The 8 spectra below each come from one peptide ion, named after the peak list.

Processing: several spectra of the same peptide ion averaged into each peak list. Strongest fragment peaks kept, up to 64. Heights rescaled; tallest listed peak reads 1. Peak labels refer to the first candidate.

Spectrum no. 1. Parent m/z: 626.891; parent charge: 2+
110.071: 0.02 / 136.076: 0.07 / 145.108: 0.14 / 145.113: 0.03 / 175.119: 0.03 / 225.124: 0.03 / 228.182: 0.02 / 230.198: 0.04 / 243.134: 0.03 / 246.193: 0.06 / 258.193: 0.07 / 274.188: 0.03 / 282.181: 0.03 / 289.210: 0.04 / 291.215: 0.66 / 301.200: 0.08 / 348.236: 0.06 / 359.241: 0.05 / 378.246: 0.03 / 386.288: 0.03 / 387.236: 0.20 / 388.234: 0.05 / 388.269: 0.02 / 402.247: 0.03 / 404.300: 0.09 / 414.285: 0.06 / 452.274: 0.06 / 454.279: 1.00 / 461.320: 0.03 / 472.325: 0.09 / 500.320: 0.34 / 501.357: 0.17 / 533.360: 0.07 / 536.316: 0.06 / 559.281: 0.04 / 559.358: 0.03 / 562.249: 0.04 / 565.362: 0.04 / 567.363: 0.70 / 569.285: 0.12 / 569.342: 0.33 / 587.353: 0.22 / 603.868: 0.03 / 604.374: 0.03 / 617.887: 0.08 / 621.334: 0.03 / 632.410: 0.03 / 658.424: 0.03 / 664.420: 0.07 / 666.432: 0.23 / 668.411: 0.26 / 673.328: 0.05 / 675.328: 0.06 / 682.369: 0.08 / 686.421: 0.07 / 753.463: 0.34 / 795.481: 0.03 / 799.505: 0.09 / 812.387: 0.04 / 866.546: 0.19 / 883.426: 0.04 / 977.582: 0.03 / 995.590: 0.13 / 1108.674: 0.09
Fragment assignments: 291.215 is y1; 454.279 is y2; 567.363 is y3; 666.432 is y4; 753.463 is y5; 866.546 is y6; 995.590 is y7; 258.193 is b1; 387.236 is b2; 500.320 is b3; 587.353 is b4; 686.421 is b5; 799.505 is b6; 274.188 is y1-NH3; 977.582 is y7-H2O; 569.342 is b4-H2O; 668.411 is b5-H2O; 230.198 is a1; 359.241 is a2; 472.325 is a3; 559.358 is a4; 658.424 is a5; 617.887 is parent-H2O++; 225.124 is internal EL-H2O; 243.134 is internal EL; 136.076 is imm Y; 145.108 is intact tag; 388.234 is b2 isotope
Candidates: {"[+144.1021]-LELSVLYK[+144.1021]": "almost certain"}
Mods: an iTRAQ 4-plex tag on the N-terminus and an iTRAQ 4-plex tag on K8; Theoretical neutral mass: 1251.7682 Da; Stretches of unproven order: none

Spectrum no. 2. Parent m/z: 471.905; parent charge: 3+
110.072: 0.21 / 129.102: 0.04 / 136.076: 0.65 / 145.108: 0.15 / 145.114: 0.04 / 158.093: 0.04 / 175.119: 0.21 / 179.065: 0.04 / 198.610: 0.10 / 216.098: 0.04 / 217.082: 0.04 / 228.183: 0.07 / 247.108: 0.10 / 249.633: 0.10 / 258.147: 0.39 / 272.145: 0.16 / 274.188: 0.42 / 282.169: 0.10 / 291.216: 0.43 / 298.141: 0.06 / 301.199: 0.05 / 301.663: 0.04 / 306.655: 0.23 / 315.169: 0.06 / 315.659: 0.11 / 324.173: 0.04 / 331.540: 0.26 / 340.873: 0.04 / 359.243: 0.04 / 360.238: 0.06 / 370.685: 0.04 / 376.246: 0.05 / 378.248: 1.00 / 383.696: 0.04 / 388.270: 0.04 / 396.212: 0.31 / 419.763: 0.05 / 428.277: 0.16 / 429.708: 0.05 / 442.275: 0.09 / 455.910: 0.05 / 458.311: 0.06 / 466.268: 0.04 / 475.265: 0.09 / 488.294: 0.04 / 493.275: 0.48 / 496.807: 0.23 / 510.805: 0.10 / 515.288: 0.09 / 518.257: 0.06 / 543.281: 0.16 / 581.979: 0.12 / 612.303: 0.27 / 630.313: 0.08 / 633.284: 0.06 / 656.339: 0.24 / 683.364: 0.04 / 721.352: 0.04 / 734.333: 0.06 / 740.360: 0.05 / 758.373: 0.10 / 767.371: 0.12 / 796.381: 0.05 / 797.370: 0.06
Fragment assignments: 291.216 is y1; 378.248 is y2; 493.275 is y3; 656.339 is y4; 282.169 is b1; 396.212 is b2; 198.610 is b2++; 543.281 is b3; 272.145 is b3++; 630.313 is b4; 315.659 is b4++; 758.373 is b5; 274.188 is y1-NH3; 360.238 is y2-H2O; 475.265 is y3-H2O; 767.371 is y5-NH3; 383.696 is y5-H2O++; 612.303 is b4-H2O; 306.655 is b4-H2O++; 740.360 is b5-H2O; 370.685 is b5-H2O++; 515.288 is a3; 216.098 is internal SQ; 110.072 is imm H; 136.076 is imm Y; 145.108 is intact tag
Candidates: {"[+144.1021]-HNFSQYDSK[+144.1021]": "almost certain"}
Mods: an iTRAQ 4-plex tag on the N-terminus and an iTRAQ 4-plex tag on K9; Theoretical neutral mass: 1412.6928 Da; Stretches of unproven order: none

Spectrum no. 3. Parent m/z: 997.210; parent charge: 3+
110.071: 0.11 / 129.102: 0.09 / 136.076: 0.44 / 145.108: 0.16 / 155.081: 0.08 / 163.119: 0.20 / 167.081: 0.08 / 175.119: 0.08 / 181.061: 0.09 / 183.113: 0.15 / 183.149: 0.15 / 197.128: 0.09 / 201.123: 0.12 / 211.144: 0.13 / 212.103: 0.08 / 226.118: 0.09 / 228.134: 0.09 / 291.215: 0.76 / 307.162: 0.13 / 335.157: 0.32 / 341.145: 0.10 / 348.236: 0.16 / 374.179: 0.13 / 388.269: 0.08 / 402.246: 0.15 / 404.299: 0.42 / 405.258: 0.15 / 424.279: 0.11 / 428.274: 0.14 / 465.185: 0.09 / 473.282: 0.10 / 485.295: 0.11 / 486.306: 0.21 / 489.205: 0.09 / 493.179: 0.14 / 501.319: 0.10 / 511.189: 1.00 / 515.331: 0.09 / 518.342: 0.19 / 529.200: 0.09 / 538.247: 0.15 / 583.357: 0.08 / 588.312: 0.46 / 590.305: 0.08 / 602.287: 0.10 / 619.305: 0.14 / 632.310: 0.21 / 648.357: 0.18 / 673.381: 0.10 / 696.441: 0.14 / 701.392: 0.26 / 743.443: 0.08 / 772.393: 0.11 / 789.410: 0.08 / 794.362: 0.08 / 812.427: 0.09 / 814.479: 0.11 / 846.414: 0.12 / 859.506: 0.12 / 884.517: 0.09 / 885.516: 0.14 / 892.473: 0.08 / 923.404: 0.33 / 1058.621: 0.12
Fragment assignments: 291.215 is y1; 404.299 is y2; 1058.621 is y8; 538.247 is b3; 794.362 is b5; 923.404 is b6; 501.319 is y3-H2O; 743.443 is y5-H2O; 145.108 is intact tag
Candidates: {"[+144.1021]-MFDQQEIQVLISGAQVPISLEDLK[+144.1021]": "highly likely"}
Mods: an iTRAQ 4-plex tag on the N-terminus and an iTRAQ 4-plex tag on K24; Theoretical neutral mass: 2988.6085 Da; Stretches of unproven order: M1-D3, I7-V16, P17-D22

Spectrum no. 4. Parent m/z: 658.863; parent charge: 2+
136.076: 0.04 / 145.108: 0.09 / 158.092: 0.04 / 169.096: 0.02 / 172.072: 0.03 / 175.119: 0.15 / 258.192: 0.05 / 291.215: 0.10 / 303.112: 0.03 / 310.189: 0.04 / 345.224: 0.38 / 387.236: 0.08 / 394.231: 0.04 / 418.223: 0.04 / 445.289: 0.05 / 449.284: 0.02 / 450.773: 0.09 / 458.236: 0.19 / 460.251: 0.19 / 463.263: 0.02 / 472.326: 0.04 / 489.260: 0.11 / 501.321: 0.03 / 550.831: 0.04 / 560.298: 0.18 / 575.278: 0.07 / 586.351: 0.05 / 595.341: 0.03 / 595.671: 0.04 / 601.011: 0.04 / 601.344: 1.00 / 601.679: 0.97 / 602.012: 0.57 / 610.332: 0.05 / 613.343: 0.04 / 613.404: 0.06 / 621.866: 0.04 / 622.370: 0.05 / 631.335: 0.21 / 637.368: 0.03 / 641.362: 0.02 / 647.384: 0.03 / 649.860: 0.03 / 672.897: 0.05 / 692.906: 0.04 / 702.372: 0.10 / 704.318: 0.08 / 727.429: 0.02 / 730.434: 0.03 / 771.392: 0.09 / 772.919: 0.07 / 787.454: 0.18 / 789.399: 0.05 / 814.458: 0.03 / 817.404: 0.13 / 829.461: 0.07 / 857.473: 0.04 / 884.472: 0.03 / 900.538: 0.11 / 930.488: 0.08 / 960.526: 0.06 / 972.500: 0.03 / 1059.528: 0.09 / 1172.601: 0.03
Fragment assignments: 175.119 is y1; 345.224 is y3; 460.251 is y4; 575.278 is y5; 704.318 is y6; 817.404 is y7; 930.488 is y8; 1059.528 is y9; 258.192 is b1; 387.236 is b2; 613.404 is b4; 857.473 is b6; 972.500 is b7; 158.092 is y1-NH3; 472.326 is a3; 649.860 is parent-H2O++; 145.108 is intact tag
Candidates: {"[+144.1021]-IEIIEDDGIR": "almost certain"}
Mods: an iTRAQ 4-plex tag on the N-terminus; Theoretical neutral mass: 1315.7105 Da; Stretches of unproven order: G8-I9

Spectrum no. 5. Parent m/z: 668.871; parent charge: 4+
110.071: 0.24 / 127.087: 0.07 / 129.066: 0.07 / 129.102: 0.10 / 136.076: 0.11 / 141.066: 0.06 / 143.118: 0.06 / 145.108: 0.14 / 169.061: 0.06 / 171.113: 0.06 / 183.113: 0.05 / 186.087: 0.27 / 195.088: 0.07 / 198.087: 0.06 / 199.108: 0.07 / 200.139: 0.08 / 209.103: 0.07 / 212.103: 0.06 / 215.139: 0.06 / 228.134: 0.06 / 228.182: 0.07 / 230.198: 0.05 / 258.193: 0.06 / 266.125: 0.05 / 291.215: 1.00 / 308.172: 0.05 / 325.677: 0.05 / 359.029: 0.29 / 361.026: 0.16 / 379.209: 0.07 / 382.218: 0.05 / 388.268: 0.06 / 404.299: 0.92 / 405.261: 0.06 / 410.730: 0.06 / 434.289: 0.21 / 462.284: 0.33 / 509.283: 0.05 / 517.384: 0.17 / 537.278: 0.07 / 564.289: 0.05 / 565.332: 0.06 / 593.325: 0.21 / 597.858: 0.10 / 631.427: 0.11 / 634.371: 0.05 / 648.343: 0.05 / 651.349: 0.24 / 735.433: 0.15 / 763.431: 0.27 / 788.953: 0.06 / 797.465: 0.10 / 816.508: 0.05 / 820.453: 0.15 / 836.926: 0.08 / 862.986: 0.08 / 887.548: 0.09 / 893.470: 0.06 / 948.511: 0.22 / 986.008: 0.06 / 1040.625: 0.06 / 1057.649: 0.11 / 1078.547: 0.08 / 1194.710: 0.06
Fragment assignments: 291.215 is y1; 404.299 is y2; 517.384 is y3; 631.427 is y4; 816.508 is y6; 887.548 is y7; 1057.649 is y9; 1194.710 is y10; 597.858 is y10++; 797.465 is y15++; 862.986 is y16++; 258.193 is b1; 462.284 is b3; 593.325 is b4; 763.431 is b6; 820.453 is b7; 948.511 is b8; 836.926 is b16++; 893.470 is b17++; 986.008 is b19++; 1078.547 is b21++; 1040.625 is y9-NH3; 788.953 is y15-NH3++; 230.198 is a1; 434.289 is a3; 565.332 is a4; 735.433 is a6; 143.118 is internal GL-CO; 171.113 is internal GL; 186.087 is internal GQ; 195.088 is internal HG; 200.139 is internal NI-CO; 209.103 is internal AH; 228.134 is internal NI; 266.125 is internal AHG; 308.172 is internal HGI; 379.209 is internal LAHG; 110.071 is imm H; 145.108 is intact tag
Candidates: {"[+144.1021]-LGFMGLGQMGSALAHGIANANIIK[+144.1021]": "almost certain"}
Mods: an iTRAQ 4-plex tag on the N-terminus and an iTRAQ 4-plex tag on K24; Theoretical neutral mass: 2671.4546 Da; Stretches of unproven order: G2-F3, G5-L6, G10-A14

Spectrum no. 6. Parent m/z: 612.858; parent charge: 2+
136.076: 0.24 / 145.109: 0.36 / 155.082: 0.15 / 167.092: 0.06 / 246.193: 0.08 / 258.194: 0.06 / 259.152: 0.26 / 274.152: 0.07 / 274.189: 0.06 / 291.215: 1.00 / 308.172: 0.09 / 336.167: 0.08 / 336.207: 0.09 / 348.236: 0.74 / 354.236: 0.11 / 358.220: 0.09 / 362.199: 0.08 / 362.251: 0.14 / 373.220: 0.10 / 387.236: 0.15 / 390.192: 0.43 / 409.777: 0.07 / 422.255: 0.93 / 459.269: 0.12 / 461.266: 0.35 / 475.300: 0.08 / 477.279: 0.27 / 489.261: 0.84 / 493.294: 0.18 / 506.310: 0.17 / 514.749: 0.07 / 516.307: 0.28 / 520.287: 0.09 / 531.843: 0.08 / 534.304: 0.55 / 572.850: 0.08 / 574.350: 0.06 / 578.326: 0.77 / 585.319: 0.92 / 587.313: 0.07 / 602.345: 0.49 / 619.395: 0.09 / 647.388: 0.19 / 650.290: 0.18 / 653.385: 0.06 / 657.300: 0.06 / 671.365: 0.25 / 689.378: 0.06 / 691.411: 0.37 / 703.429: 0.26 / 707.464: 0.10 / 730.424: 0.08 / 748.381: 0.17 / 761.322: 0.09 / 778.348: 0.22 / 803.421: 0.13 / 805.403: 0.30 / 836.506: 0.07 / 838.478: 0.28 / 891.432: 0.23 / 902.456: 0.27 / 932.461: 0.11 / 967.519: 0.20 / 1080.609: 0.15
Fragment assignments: 291.215 is y1; 348.236 is y2; 477.279 is y3; 578.326 is y4; 691.411 is y5; 838.478 is y6; 967.519 is y7; 258.194 is b1; 387.236 is b2; 534.304 is b3; 647.388 is b4; 274.189 is y1-NH3; 459.269 is y3-H2O; 730.424 is b5-H2O; 506.310 is a3; 619.395 is a4; 145.109 is intact tag
Candidates: {"[+144.1021]-LEFLTEGK[+144.1021]": "almost certain"}
Mods: an iTRAQ 4-plex tag on the N-terminus and an iTRAQ 4-plex tag on K8; Theoretical neutral mass: 1223.7005 Da; Stretches of unproven order: none

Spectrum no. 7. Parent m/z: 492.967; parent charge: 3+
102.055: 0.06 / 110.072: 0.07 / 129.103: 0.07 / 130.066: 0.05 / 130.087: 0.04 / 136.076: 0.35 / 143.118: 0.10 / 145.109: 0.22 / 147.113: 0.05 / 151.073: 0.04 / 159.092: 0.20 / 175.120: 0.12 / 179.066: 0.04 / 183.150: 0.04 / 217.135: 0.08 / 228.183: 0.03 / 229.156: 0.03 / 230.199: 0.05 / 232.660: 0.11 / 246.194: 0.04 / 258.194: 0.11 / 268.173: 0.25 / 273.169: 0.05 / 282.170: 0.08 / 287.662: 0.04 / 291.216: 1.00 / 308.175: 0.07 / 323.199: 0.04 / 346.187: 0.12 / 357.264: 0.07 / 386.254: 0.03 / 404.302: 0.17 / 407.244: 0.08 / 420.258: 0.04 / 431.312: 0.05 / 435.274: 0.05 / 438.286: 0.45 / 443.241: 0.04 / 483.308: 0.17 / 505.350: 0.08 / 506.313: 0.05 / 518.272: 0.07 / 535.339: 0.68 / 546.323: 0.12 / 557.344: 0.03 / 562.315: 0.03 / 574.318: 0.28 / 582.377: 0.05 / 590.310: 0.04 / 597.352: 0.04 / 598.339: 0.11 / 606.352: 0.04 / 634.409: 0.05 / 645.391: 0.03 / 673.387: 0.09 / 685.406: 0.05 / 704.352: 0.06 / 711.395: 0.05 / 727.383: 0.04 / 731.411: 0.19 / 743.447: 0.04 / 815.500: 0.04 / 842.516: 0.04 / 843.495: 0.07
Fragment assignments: 291.216 is y1; 438.286 is y2; 535.339 is y3; 268.173 is y3++; 634.409 is y4; 407.244 is y10+++; 258.194 is b1; 357.264 is b2; 574.318 is b4; 673.387 is b5; 843.495 is b7; 230.199 is a1; 546.323 is a4; 645.391 is a5; 815.500 is a7; 145.109 is intact tag
Candidates: {"[+144.1021]-IVGC[+57.0215]VGIVPFK[+144.1021]": "almost certain"}
Mods: an iTRAQ 4-plex tag on the N-terminus, carbamidomethylation on C4 and an iTRAQ 4-plex tag on K11; Theoretical neutral mass: 1475.8778 Da; Stretches of unproven order: G3-C4, G6-I7

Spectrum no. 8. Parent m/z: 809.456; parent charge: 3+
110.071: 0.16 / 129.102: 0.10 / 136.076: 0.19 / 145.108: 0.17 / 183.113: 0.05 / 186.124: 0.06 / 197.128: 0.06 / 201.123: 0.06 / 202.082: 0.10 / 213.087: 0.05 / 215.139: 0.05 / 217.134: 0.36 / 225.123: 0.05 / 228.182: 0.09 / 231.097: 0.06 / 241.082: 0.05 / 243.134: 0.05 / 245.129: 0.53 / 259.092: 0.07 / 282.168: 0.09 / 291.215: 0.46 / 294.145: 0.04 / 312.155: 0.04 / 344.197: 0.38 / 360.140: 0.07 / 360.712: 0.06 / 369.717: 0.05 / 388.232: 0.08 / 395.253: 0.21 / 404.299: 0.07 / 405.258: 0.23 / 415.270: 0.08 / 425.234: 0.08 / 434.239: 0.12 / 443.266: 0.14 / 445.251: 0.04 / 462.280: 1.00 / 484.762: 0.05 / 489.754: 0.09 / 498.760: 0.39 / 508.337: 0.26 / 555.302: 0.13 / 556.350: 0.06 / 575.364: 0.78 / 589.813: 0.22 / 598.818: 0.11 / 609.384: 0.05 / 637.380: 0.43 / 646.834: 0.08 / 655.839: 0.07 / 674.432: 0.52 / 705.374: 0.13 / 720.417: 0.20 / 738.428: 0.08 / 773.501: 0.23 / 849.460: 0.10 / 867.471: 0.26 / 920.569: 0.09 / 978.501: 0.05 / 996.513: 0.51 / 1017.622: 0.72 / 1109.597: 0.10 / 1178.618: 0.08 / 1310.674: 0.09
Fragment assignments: 291.215 is y1; 405.258 is y2; 462.280 is y3; 575.364 is y4; 674.432 is y5; 773.501 is y6; 920.569 is y7; 1017.622 is y8; 282.168 is b1; 395.253 is b2; 508.337 is b3; 637.380 is b4; 738.428 is b5; 369.717 is b5++; 867.471 is b6; 434.239 is b6++; 996.513 is b7; 498.760 is b7++; 1109.597 is b8; 555.302 is b8++; 598.818 is b9++; 1310.674 is b10; 655.839 is b10++; 705.374 is b11++; 388.232 is y2-NH3; 445.251 is y3-NH3; 720.417 is b5-H2O; 360.712 is b5-H2O++; 849.460 is b6-H2O; 425.234 is b6-H2O++; 978.501 is b7-H2O; 489.754 is b7-H2O++; 1178.618 is b9-H2O; 589.813 is b9-H2O++; 646.834 is b10-H2O++; 609.384 is a4; 183.113 is internal LS-H2O; 197.128 is internal VP; 201.123 is internal LS; 202.082 is internal SN; 213.087 is internal ET-H2O; 215.139 is internal LE-CO; 217.134 is internal PF-CO; 225.123 is internal LE-H2O; 231.097 is internal ET; 241.082 is internal EE-H2O; 243.134 is internal LE; 245.129 is internal PF; 259.092 is internal EE; 344.197 is internal VPF; 360.140 is internal ETE; 443.266 is internal VPFV; 556.350 is internal PFVVL; 110.071 is imm H; 145.108 is intact tag
Candidates: {"[+144.1021]-HLLETEELSNVPFVVLGNK[+144.1021]": "almost certain"}
Mods: an iTRAQ 4-plex tag on the N-terminus and an iTRAQ 4-plex tag on K19; Theoretical neutral mass: 2425.3460 Da; Stretches of unproven order: none

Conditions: Sample organism: Plasmodium falciparum. Fragmentation mode: HCD.